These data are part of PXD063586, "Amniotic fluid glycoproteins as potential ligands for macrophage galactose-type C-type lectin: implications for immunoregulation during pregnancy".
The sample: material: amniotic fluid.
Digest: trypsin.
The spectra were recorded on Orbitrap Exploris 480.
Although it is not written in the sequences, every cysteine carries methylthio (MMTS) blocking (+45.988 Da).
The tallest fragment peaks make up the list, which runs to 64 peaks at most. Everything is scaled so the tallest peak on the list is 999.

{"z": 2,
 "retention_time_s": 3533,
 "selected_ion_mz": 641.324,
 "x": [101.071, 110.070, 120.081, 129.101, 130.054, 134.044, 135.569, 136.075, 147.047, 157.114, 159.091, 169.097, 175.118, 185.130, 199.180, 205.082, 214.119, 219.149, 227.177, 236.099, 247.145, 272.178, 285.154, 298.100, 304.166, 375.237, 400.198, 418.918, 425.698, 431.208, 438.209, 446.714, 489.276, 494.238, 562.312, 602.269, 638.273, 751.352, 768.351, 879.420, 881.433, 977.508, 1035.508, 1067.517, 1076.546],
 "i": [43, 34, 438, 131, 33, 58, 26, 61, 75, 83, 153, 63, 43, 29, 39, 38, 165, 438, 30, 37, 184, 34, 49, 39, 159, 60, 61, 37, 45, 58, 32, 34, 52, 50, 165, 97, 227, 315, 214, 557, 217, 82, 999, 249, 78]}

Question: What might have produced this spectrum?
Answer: FVGVQLCNSLR
Estimated confidence: confident, 99%
Also possible: none found

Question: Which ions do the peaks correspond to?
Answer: 101.071 is immonium Q, 120.081 is immonium F, 175.118 is y1, 219.149 is a2, 247.145 is b2, 285.154 is GVQ internal, 304.166 is b3, 375.237 is y3, 431.208 is y7-H2O^2+, 489.276 is y4, 638.273 is y5, 751.352 is y6, 879.420 is y7, 1035.508 is y9

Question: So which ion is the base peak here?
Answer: The peak at m/z 1035.508 is assigned to y9, which represents the last 9 residues (GVQLCNSLR), charge 1+.

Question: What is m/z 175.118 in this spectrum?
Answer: Ion: y1. m/z: 175.118. Corresponds to the last residue (R), charge 1+.